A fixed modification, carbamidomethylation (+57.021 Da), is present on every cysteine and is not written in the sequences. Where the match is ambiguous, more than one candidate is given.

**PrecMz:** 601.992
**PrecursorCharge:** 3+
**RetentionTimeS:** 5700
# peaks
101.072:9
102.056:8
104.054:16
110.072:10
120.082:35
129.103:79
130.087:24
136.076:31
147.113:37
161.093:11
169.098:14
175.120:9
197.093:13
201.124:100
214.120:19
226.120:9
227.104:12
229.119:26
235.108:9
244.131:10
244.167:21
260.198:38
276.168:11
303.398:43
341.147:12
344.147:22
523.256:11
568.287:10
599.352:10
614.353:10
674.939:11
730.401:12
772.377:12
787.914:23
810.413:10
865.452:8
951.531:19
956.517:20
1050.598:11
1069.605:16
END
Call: VNPENSLVLQTHDLPK (90%)
PTMs: none; Formula: C79H130N22O26; Bonds covered: 5 of 15; Measured neutral mass: 1802.954 Da
Interpreted peaks:
129.10 → y1-18
147.11 → y1
130.09 → y1-17
244.17 → y2
951.53 → y8
214.12 → b2
197.09 → b2-17
341.15 → int. NPE
1050.60 → y9
110.07 → imm H
101.07 → imm Q
102.06 → imm E

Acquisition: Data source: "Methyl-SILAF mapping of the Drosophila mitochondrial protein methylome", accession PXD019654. Biological source: Drosophila melanogaster. Protease: trypsin. How were the ions fragmented? By HCD.